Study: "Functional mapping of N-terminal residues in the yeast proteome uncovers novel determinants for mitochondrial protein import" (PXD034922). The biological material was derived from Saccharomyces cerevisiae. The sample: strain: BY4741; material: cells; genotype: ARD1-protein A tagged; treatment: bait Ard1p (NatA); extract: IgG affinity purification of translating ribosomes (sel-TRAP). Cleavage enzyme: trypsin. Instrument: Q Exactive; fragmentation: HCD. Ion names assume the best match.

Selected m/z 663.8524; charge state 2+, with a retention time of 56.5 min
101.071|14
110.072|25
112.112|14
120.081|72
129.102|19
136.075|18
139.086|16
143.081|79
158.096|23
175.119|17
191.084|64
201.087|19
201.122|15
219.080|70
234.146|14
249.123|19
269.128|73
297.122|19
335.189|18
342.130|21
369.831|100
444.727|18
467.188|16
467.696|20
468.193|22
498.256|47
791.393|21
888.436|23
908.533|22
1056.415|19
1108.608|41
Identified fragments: 234.146 [y2 +SK], 335.189 [y3 +T], 498.256 [y4 +Y], 908.533 [y8], 1108.608 [y10 +AE], 219.080 [b2 +SM], 129.102 [y1-H2O], 191.084 [a2], 136.075 [imm. Y]
What it could be:
1) SMAEALLLYTSK [probable]
Molecular formula: C59H99N13O19S
Calculated monoisotopic mass: 1325.6901 Da
Share of listed intensity explained: 32%
Protein: Ubiquitin carboxyl-terminal hydrolase 10 (UBP10, P53874)
Position in protein: 89-100
Measured neutral mass: 1325.690 Da